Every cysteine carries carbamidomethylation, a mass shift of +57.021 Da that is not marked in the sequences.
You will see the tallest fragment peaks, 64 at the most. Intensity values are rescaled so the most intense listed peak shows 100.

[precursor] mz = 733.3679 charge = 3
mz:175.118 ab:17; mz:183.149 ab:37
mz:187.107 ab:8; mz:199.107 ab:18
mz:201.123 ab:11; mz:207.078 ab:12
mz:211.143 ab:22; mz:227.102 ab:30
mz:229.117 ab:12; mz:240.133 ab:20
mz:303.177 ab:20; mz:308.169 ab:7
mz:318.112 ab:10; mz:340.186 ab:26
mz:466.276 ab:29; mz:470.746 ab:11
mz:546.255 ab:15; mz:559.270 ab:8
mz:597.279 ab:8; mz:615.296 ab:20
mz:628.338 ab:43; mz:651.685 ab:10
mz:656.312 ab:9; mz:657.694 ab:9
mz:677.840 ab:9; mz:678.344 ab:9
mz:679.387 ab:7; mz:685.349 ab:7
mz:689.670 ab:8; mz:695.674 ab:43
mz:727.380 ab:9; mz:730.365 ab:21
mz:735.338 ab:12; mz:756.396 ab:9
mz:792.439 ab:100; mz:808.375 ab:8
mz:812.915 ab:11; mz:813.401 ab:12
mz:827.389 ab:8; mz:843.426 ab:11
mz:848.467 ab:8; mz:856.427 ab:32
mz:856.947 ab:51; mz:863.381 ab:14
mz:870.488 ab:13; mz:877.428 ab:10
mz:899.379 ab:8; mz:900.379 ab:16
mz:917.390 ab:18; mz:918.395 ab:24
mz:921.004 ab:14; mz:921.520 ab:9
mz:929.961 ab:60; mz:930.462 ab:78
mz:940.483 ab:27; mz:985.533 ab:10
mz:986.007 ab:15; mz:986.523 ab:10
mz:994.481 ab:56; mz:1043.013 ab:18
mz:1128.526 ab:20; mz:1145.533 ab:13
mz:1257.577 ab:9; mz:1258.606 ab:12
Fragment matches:
175.118	y1 +R
303.177	y2 +Q
628.338	y5 +PVE
756.396	y6 +Q
843.426	y7 +S
940.483	y8 +P
470.746	y8(2+)
677.840	y12(2+)
812.915	y14(2+) +NR
856.427	y15(2+) +S
929.961	y16(2+) +F
994.481	y17(2+) +E
1043.013	y18(2+) +P
695.674	y18(3+)
211.143	b2 +LP
340.186	b3 +E
1258.606	b11
678.344	b12(2+) +P
183.149	a2
930.462	y16(2+) 13C
Suggested sequence: LPEFSNRPPGYPSQPVEQR [99%]
Theoretical neutral mass: 2197.0916 Da
Mass error: -4.4 ppm
Source protein: Nuclear receptor coactivator 6 (NCOA6, Q14686)
Position in protein: 963-981
Taxon: Homo sapiens
Neutral mass: 2197.082 Da

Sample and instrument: Species: Homo sapiens. Sample conditions: strain: K562; treatment: none (nuclear proteome); extract: nuclear extract, FASP digest; method: label-free, SAX fractionation; fraction: SAX pH 11. Protein cleavage by trypsin. The fragmentation method was HCD.